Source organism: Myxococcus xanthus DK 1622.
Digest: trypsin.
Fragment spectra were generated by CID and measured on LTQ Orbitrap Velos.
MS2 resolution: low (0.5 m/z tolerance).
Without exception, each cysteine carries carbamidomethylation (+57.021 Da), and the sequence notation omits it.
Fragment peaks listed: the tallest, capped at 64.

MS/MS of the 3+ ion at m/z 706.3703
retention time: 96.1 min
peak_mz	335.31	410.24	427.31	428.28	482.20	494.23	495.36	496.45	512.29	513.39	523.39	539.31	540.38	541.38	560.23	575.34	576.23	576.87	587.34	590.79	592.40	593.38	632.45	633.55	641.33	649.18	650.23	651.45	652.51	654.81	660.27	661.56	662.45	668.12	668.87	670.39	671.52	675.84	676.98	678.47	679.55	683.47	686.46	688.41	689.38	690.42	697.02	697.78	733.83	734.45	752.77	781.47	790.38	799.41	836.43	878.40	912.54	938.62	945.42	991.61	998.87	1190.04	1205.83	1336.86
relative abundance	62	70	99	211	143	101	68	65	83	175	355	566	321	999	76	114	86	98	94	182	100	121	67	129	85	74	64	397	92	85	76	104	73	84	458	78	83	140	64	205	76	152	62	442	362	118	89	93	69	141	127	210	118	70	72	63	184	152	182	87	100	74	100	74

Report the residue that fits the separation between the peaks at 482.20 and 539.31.
The match is glycine (G): gap 57.11, residue mass 57.02.

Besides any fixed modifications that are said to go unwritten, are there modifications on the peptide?
Negative.

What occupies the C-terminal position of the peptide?
Arginine (R)

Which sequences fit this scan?
VEPVLLTGEPAVMLEGFCR
How sure: 0.90

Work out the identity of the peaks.
y(2) 335.31 | y(3) 482.20 | y(4) 539.31 | y(6) 781.47 | y(7) 912.54 | y(9)++ 541.38 | y(11)++ 654.81 | y(12)++ 683.47 | y(13)++ 733.83 | y(17)++ 945.42 | b(6) 651.45 | b(9) 938.62 | b(12) 1205.83 | b(13) 1336.86 | b(13)++ 668.87 | b(6)-H2O 633.55 | y(14)++ or b(15)++ 790.38 | b(6) isotope 652.51

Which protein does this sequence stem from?
Universal stress family protein (MXAN_7164, Q1CWE6), residues 84 to 102.